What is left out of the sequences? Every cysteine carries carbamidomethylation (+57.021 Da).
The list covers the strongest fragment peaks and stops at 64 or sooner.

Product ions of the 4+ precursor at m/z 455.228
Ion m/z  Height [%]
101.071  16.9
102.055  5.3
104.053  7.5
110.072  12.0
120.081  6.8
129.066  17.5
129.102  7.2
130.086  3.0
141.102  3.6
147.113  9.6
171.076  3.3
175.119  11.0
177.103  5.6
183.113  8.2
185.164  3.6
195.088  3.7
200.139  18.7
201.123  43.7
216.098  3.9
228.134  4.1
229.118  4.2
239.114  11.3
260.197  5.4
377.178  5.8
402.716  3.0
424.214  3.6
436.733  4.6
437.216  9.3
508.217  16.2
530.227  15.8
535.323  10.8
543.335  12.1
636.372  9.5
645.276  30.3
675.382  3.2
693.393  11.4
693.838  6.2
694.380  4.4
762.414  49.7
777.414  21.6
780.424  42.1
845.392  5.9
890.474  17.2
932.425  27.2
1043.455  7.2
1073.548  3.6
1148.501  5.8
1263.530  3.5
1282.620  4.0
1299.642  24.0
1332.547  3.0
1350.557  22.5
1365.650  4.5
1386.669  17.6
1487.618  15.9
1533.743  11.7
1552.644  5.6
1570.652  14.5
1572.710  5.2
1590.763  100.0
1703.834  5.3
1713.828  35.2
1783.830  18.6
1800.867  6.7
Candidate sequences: {"NLGFSPEDREENVRR": "very strong"}
Modified residues: none
Elemental formula: C75H120N26O27
Calculated monoisotopic mass: 1816.8816 Da
Intensity explained: 26%
Bonds covered: 7 of 14
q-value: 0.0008
Taxon: Homo sapiens
Neutral mass: 1816.883 Da
Stretches of unproven order: P6-E7, D8-R14
Fragment annotation: y_13 1590.763, y_10 1299.642, a_2 200.139, y_11 1386.669, y_12 1533.743, y_1 175.119, imm F 120.081, y_11^2+ 693.838, imm E 102.055, y_14 1703.834, b_2 228.134, y_10-NH3 1282.620, y_8 1073.548

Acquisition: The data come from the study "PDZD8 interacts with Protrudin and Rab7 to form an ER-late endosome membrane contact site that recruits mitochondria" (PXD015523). The analysed material came from Homo sapiens. Sample conditions: strain: HCT116; material: cells; treatment: DSP crosslinking; extract: immunoprecipitation, on-bead tryptic digest. Proteolysis: trypsin. The experiment used Q Exactive Plus as its mass spectrometer. Charge deconvolution was applied to those fragments whose charge was readable.